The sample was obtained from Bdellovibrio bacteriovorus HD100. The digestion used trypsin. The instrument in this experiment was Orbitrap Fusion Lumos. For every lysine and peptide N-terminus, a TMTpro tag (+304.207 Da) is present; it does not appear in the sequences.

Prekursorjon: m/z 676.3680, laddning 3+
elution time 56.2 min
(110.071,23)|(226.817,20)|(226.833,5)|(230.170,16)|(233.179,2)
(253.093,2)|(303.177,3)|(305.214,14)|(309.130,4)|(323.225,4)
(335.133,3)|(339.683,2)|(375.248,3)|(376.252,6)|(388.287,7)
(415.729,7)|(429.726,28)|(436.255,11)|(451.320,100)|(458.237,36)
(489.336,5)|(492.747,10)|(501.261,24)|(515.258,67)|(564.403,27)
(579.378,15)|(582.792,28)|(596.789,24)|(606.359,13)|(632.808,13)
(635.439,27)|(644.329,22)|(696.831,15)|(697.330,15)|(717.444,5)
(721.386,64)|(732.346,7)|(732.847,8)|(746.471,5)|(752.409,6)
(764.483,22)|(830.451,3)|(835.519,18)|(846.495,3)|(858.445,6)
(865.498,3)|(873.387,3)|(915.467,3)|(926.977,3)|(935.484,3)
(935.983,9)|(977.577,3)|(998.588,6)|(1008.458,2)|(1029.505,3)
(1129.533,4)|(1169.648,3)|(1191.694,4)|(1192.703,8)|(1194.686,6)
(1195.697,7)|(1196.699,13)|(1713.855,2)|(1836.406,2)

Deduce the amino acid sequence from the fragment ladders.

A neutral mass of 2026.082 Da follows from the precursor at m/z 676.3680 with charge 3+.

y series | from C-terminus | start H2O + H+ (19.018):
y1 451.320: +432.302 = K(+304.21)
y2 564.403: +113.083 = L/I
y3 635.439: +71.036 = A
y4 764.483: +129.044 = E
y5 835.519: +71.036 = A
y6 998.588: +163.069 = Y
y8 1169.648: +171.060 = a gap (could be G + N, in either order)
Delta mass, final y ion to intact peptide (MH+): 857.44 = a gap that this step does not resolve

b series (read from the N-terminus; start 1.007, a proton):
b1 436.255: +435.248 = M with the terminal +304.21
b3 606.359: +170.104 = a gap (could be A + V, or G + L/I, in either order)
b4 721.386: +115.027 = D
b5 858.445: +137.059 = H
b6 915.467: +57.022 = G
b7 1029.505: +114.038 = N

Combined: M(170.104 Da)DHGNYAEALK. These steps give only the mass of each gap. Read L as L or I.

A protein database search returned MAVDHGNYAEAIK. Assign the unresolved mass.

Gap 170.104 -> AV (170.106)
The peptide's calculated mass is 2026.080 Da.

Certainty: 0.99
Ions assigned: y1 451.320, b7(2+) 515.258, b4 721.386, b6(2+) 458.237, b5(2+) 429.726, y2 564.403, y3 635.439, b8(2+) 596.789, imm H 110.071, y4 764.483, y5 835.519, b10(2+)+i 697.330, b10(2+) 696.831, whole tag 305.214, b3 606.359, b1 436.255, b11(2+)+i 732.847, b11(2+) 732.346, b5 858.445, y6 998.588, y4-18 746.471, int(HGN) 309.130, y8 1169.648, a5 830.451, b6 915.467, int(GNY) 335.133, b7 1029.505, int(DH) 253.093